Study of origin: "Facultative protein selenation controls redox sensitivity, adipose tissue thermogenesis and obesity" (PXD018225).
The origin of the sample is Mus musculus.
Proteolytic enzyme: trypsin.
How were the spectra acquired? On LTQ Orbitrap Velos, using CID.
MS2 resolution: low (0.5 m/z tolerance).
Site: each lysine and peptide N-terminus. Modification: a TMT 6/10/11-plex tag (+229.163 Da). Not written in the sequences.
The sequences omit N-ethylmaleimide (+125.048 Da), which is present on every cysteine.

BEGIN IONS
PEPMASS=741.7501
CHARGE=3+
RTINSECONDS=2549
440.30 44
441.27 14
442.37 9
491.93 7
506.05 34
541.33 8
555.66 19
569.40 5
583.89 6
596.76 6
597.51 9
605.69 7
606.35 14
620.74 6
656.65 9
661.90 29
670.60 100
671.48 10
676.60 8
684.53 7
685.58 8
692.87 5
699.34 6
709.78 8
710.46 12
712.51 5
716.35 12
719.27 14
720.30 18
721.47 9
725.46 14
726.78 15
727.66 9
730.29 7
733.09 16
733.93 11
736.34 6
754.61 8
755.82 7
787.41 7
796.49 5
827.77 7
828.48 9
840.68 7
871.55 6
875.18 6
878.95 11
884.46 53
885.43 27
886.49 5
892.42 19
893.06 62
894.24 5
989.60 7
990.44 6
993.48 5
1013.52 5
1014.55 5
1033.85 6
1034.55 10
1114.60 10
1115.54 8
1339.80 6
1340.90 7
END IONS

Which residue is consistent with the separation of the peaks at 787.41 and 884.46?
The distance between the peaks is 97.05, which fits the residue mass of proline (P), 97.05.

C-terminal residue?
Arginine (R)

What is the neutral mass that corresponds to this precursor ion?
Result 2222.228 Da; calc: (m/z − 1.00728) × 3.

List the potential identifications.
RVFHLQVTEPAFEPPAR 0.99

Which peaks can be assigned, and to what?
- 670.60: b9 2+
- 884.46: y8
- 440.30: y4
- 506.05: b6 2+
- 885.43: y8 13C
- 555.66: b7 2+
- 892.42: b13 2+
- 606.35: b8 2+
- 441.27: y4 13C
- 716.35: y6
- 1114.60: y10
- 1115.54: y10 13C
- 754.61: b11 2+
- 989.60: b15 2+
- 787.41: y7
- 699.34: y6-NH3
- 1339.80: b9
- 1013.52: y9
- 796.49: y14 2+
- 569.40: y5

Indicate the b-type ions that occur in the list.
b6, b7, b8, b9, b11, b13 and b15.

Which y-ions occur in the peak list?
y4, y5, y6, y7, y8, y9, y10 and y14.

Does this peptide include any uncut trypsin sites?
The peptide has 1, after R1.